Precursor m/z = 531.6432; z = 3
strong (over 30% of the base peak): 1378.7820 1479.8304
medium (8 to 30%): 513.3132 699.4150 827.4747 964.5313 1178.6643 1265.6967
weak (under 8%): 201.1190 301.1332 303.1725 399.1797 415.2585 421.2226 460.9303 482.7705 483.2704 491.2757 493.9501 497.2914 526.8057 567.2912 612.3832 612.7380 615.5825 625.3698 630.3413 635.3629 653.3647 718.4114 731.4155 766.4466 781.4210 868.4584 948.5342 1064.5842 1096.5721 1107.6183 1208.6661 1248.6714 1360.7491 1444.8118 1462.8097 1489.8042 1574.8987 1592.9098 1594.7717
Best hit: ITLSK[hydroxyisobutyryl]HQSVQLPR
Probability correct: 0.90
PTMs: hydroxyisobutyrylation on K5; Formula: C70H121N21O21; Matched intensity: 85%; Bond coverage: 10 of 12; Protein match: Polypyrimidine tract-binding protein 1 (Ptbp1, P17225)
Peak identities:
  415.2585 b4+
  482.7705 y8++
  491.2757 b8++
  493.9501 y12+++
  513.3132 y4+
  567.2912 internal-SK[hydroxyisobutyryl]HQ
  612.3832 y5+
  699.4150 y6+
  731.4155 y12-H2O++
  766.4466 b6+
  827.4747 y7+
  964.5313 y8+
  1178.6643 y9+
  1208.6661 b10+
  1248.6714 y10-NH3+
  1265.6967 y10+
  1378.7820 y11+
  1462.8097 y12-NH3+
  1479.8304 y12+
  1592.9098 precursor+

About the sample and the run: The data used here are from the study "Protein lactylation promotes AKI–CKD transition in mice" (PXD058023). Sample organism: Mus musculus. Recorded for this sample: material: kidney. The protease used was trypsin. Tandem mass spectra were obtained on timsTOF Pro. The software merged each recognised isotope cluster into one peak at charge 1.